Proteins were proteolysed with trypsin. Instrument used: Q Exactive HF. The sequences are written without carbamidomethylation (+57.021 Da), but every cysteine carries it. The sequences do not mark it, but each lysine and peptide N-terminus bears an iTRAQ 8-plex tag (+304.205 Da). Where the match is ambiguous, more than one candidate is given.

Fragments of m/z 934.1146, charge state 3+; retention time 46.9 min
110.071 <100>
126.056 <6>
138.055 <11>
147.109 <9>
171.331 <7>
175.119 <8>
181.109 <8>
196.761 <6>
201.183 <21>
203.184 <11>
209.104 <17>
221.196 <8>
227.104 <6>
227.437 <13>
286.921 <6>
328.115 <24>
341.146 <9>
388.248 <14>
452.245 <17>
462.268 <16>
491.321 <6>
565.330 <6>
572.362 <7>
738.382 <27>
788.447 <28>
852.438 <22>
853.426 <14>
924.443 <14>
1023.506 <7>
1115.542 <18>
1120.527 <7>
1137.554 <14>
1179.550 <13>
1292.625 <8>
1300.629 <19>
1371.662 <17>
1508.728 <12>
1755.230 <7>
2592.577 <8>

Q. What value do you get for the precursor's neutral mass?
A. 2799.322 Da, where the mass equals 3 times (m/z − 1.00728).

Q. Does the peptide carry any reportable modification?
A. Yes. Present: oxidation on M1.

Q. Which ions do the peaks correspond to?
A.
y1	175.119
y4	462.268
y6	738.382
y8	924.443
y9	1023.506
y10	1137.554
y11	1300.629
y12	1371.662
y13	1508.728
b1	452.245
b2	565.330
b5	852.438
b8	1179.550
b9	1292.625
y10-NH3	1120.527
b5-CH4SO	788.447
int HA-CO	181.109
int HA	209.104
int DPD	328.115
H immonium	110.071

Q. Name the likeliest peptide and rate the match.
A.
1) M[Oxidation]IATDPDDIHAYNVADFESLSR 0.99

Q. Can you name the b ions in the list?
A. b1, b2, b5, b8 and b9.

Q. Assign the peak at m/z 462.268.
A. m/z 462.268 is labelled y4, which refers to the last 4 residues (SLSR), charge 1+.